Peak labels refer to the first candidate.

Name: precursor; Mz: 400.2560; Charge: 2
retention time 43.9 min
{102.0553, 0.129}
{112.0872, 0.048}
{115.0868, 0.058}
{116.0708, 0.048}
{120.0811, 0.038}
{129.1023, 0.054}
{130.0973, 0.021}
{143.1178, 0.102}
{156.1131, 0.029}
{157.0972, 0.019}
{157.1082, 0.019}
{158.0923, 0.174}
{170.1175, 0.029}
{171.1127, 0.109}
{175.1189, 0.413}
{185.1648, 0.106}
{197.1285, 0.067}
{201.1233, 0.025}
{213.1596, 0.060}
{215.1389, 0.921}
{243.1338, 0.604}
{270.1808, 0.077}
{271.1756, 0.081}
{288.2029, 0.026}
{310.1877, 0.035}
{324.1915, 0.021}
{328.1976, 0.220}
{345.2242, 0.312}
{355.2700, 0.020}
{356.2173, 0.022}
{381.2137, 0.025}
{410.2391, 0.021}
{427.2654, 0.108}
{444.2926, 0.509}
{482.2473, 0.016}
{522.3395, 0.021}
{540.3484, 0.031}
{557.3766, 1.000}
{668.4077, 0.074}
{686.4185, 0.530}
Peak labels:
175.1189,y1 +R
288.2029,y2 +L
345.2242,y3 +G
444.2926,y4 +V
557.3766,y5 +I
686.4185,y6 +E
243.1338,b2 +IE
356.2173,b3 +I
157.1082,y1-H2O
158.0923,y1-NH3
271.1756,y2-NH3
328.1976,y3-NH3
427.2654,y4-NH3
540.3484,y5-NH3
668.4077,y6-H2O
215.1389,a2
129.1023,VG-CO internal
143.1178,GL-CO internal
157.0972,VG internal
171.1127,GL internal
185.1648,IV-CO internal
213.1596,IV internal
270.1808,IVG internal
102.0553,Imm-E
112.0872,Imm-R-NH3
Ranked matches:
* IEIVGLR	confident
Molecular formula: C36H66N10O10; Theoretical neutral mass: 798.4963 Da; Cleavages seen: 6 of 6; Source protein: Elongation factor Tu (tuf, P33171); Peptide ends: one end was not made by the enzyme; Stretches of unproven order: none

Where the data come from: Origin (species): Synechococcus elongatus PCC 7942 = FACHB-805. Sample conditions: strain: PCC 7942; material: isolated thylakoid membranes; genotype: wild type; medium: BG11; treatment: growth light (40 µmol photons m-2 s-1); time: 14 days. The protein sample was treated with trypsin for digestion. The spectra were recorded on Q Exactive.